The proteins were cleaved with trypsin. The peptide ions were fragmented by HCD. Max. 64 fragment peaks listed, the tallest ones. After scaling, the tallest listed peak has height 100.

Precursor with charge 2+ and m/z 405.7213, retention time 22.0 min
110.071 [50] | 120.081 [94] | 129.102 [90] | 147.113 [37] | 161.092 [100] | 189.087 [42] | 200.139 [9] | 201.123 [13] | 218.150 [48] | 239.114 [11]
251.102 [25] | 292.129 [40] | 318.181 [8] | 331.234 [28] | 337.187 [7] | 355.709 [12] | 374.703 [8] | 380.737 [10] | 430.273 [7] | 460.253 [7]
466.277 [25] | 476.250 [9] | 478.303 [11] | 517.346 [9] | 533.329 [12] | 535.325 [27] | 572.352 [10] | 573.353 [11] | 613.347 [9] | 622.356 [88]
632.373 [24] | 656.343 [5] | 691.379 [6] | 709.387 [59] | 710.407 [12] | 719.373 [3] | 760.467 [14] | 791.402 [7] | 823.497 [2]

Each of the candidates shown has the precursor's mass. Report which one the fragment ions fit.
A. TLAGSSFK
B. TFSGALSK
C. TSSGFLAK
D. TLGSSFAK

Answer: C, TSSGFLAK.

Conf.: confident, 99%
What each peak is:
120.081  Imm-F
129.102  y1-H2O+
147.113  y1+
161.092  a2+
189.087  b2+
200.139  y2-H2O+
201.123  y2-NH3+
218.150  y2+
292.129  internal SGF
318.181  internal GFL
331.234  y3+
478.303  y4+
535.325  y5+
622.356  y6+
691.379  y7-H2O+
709.387  y7+